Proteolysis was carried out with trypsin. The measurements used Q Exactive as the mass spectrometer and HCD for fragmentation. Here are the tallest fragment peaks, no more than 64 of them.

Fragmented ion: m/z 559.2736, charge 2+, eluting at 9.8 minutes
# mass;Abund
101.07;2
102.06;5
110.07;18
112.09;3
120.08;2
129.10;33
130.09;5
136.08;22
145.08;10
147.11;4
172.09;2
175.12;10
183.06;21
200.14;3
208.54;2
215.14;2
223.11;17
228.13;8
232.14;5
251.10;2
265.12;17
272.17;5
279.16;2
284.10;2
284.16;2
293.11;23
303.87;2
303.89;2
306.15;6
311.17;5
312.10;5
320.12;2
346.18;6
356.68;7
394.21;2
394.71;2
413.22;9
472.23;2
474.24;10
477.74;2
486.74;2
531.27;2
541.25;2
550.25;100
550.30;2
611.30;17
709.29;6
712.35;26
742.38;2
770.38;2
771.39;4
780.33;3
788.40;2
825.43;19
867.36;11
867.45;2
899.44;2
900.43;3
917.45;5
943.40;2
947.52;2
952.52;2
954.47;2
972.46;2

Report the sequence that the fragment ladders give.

The neutral mass calculated from the precursor m/z 559.2736 and charge 2+ is 1116.533 Da.

From the C-terminus, the y series, with water plus one proton (19.018) as its origin:
y1 175.12: +156.10 = R
y3 346.18: +171.06 = a gap that may be G + N (this step gives no order)
y4 474.24: +128.06 = Q
y5 611.30: +137.06 = H
y6 712.35: +101.05 = T
y7 825.43: +113.08 = L/I
y8 954.47: +129.04 = E
Last y -> MH+ (whole peptide): 163.07 = Y

These steps get as far as YELTHQ<171.06>R, leaving the gaps open. L stands for leucine or isoleucine, which have the same mass.

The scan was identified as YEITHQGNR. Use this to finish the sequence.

171.06: GN, 171.064 by calculation
Whole peptide: calculated 1116.531 Da, measured 1116.533.

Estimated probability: 99%
Annotated peaks:
175.12 → y1
346.18 → y3
474.24 → y4
611.30 → y5
306.15 → y5²⁺
712.35 → y6
356.68 → y6²⁺
825.43 → y7
413.22 → y7²⁺
954.47 → y8
477.74 → y8²⁺
293.11 → b2
265.12 → a2
101.07 → immonium Q
102.06 → immonium E
110.07 → immonium H
112.09 → immonium R-NH3
136.08 → immonium Y